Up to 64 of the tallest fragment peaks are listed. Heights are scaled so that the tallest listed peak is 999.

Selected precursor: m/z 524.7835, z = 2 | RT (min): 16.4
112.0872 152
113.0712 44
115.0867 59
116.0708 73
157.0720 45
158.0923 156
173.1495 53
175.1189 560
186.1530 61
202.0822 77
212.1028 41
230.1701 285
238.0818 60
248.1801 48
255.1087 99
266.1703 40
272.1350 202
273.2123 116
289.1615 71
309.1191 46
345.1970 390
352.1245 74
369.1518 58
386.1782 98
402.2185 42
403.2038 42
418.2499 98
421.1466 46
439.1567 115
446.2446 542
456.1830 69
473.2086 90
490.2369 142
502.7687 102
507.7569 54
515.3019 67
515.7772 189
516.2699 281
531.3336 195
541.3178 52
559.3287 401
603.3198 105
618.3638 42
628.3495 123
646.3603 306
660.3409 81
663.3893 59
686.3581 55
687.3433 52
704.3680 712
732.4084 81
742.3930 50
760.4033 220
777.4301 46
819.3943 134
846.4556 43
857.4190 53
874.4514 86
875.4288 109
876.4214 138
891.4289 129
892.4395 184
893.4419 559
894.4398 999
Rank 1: [+229.1629]-DTISNNR [99%]
Mods: a TMT 6/10/11-plex tag on the N-terminus | Share of listed intensity explained: 61% | Cleavages seen: 6 of 6 | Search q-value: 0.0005 | Species: Rattus norvegicus | Order not fixed by the main ion series: none
Peak labels: 112.0872 is R-NH3 immonium; 158.0923 is y1-NH3; 175.1189 is y1; 202.0822 is int(SN); 230.1701 is cleaved tag; 272.1350 is y2-NH3; 289.1615 is y2; 345.1970 is b1; 386.1782 is y3-NH3; 403.2038 is y3; 418.2499 is a2; 446.2446 is b2; 473.2086 is y4-NH3; 490.2369 is y4; 515.7772 is p-H2O++; 516.2699 is p-NH3++; 531.3336 is a3; 541.3178 is b3-H2O; 559.3287 is b3; 603.3198 is y5; 618.3638 is a4; 628.3495 is b4-H2O; 646.3603 is b4; 686.3581 is y6-H2O; 687.3433 is y6-NH3; 704.3680 is y6; 732.4084 is a5; 742.3930 is b5-H2O; 760.4033 is b5; 846.4556 is a6; 857.4190 is b6-NH3; 874.4514 is b6

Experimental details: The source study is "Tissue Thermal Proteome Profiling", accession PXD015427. The sample analysed here came from Rattus norvegicus. Protease used: trypsin. MS2 spectra: HCD, acquired on Q Exactive.